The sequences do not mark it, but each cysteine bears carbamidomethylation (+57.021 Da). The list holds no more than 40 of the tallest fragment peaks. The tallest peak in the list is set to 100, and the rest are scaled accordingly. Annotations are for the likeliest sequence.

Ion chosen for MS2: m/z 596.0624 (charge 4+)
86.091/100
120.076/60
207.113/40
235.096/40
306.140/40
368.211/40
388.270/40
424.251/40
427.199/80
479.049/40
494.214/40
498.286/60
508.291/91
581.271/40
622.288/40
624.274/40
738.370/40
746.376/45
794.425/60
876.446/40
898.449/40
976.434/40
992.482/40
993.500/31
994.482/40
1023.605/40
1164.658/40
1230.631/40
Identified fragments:
- 207.113: a2
- 306.140: b3
- 508.291: y4
- 794.425: y7
- 876.446: b9
- 993.500: y10
Candidates, best first:
#1 SFAVGTLAETIQGLGAASAQFVSR (confidence 60%)
Measured neutral mass: 2380.220 Da

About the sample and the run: Biological source: Homo sapiens. Sample details: strain: 201B7 induced pluripotent stem cell line (passage 32); material: cell lysate tryptic digest. Protease: trypsin. Spectrometer: TripleTOF 5600.